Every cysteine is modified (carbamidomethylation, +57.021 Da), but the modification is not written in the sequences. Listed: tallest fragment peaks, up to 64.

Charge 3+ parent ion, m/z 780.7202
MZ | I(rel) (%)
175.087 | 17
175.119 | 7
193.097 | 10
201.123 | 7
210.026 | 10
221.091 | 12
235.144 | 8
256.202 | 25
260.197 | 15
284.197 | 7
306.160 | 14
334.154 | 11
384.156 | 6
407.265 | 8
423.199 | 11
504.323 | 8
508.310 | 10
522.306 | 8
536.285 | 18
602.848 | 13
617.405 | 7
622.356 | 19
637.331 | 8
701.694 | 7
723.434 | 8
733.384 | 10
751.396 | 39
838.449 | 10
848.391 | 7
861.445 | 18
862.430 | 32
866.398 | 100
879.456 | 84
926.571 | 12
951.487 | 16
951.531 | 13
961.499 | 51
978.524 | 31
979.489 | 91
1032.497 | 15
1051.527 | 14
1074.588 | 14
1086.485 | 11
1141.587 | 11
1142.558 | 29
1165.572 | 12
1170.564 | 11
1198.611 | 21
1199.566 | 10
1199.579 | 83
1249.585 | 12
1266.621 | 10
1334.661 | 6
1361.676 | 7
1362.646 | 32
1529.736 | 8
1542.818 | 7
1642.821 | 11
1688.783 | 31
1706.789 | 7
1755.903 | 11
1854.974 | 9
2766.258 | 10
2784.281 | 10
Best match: IGDHITGGDIYGYVQENTFIK
Confidence: confident, 99%
Modified residues: none | Precursor error: -2.0 ppm | Intensity explained: 59% | Cleavages seen: 14 of 20 | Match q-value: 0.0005 | Observed mass: 2339.139 Da | Stretches of unproven order: I1-H4, G7-D9, I20-K21
Fragment matches: 260.197 y2; 407.265 y3; 508.310 y4; 622.356 y5; 751.396 y6; 879.456 y7; 978.524 y8; 1141.587 y9; 1198.611 y10; 1361.676 y11; 423.199 b4; 536.285 b5; 637.331 b6; 866.398 b9; 979.489 b10; 1142.558 b11; 1199.566 b12; 1362.646 b13; 733.384 y6-H2O; 861.445 y7-H2O; 862.430 y7-NH3; 961.499 y8-NH3; 848.391 b9-H2O; 951.487 a10; 193.097 internal YG-CO; 221.091 internal YG; 384.156 internal YGY

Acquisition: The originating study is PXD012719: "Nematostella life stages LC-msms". The sample analysed here came from Nematostella vectensis. The proteins had been digested by trypsin. Mass spectrometer used: Q Exactive. These are deconvoluted peaks, so an ion of higher charge, the precursor included, can appear at its 1+ m/z.